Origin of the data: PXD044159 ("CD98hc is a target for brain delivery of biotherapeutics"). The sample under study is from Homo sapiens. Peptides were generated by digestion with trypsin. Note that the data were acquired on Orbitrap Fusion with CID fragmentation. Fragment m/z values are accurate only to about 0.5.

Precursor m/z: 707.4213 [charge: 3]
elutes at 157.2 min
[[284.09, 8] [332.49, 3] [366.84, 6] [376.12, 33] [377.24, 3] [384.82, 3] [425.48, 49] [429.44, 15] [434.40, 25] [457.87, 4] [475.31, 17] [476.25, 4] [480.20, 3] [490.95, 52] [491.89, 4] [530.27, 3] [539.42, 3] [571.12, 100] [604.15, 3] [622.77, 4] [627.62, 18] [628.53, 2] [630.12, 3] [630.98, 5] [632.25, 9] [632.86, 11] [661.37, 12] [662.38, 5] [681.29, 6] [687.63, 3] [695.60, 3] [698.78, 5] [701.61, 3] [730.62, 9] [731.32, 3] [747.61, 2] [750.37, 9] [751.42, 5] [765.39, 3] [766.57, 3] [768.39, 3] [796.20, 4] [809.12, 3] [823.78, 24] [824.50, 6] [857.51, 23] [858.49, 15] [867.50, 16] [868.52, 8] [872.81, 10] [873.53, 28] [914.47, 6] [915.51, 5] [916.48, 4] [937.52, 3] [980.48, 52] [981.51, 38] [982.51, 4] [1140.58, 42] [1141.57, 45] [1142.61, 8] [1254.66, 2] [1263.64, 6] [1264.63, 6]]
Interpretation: [TMT6plex]-GPPTVSVLPEGPVWVK[TMT6plex], 0.99
Monoisotopic mass: 2119.2447 Da
Explained intensity: 70%
Measured neutral mass: 2119.242 Da
Peptide ends: one end was not made by the enzyme
Peak identities:
[[284.09, 8] [?] [332.49, 3] [?] [366.84, 6] [?] [376.12, 33] [y1+] [377.24, 3] [y1+ isotope] [384.82, 3] [?] [425.48, 49] [?] [429.44, 15] [y5++] [434.40, 25] [b7++] [457.87, 4] [y6++] [475.31, 17] [y2+] [476.25, 4] [y2+ isotope] [480.20, 3] [?] [490.95, 52] [b8++] [491.89, 4] [?] [530.27, 3] [b9-H2O++] [539.42, 3] [b9++] [571.12, 100] [y8++] [604.15, 3] [?] [622.77, 4] [?] [627.62, 18] [y9++] [628.53, 2] [?] [630.12, 3] [?] [630.98, 5] [?] [632.25, 9] [?] [632.86, 11] [b11++] [661.37, 12] [y3+] [662.38, 5] [y3+ isotope] [681.29, 6] [b5+] [687.63, 3] [?] [695.60, 3] [?] [698.78, 5] [?] [701.61, 3] [?] [730.62, 9] [b13++] [731.32, 3] [?] [747.61, 2] [?] [750.37, 9] [b6-H2O+] [751.42, 5] [b6-H2O+ isotope] [765.39, 3] [?] [766.57, 3] [?] [768.39, 3] [b6+] [796.20, 4] [?] [809.12, 3] [?] [823.78, 24] [b14++] [824.50, 6] [?] [857.51, 23] [y5+] [858.49, 15] [y5+ isotope] [867.50, 16] [b7+] [868.52, 8] [b7+ isotope] [872.81, 10] [b15++] [873.53, 28] [?] [914.47, 6] [y6+] [915.51, 5] [?] [916.48, 4] [?] [937.52, 3] [?] [980.48, 52] [b8+] [981.51, 38] [b8+ isotope] [982.51, 4] [?] [1140.58, 42] [y8+] [1141.57, 45] [?] [1142.61, 8] [?] [1254.66, 2] [?] [1263.64, 6] [b11+] [1264.63, 6] [?]]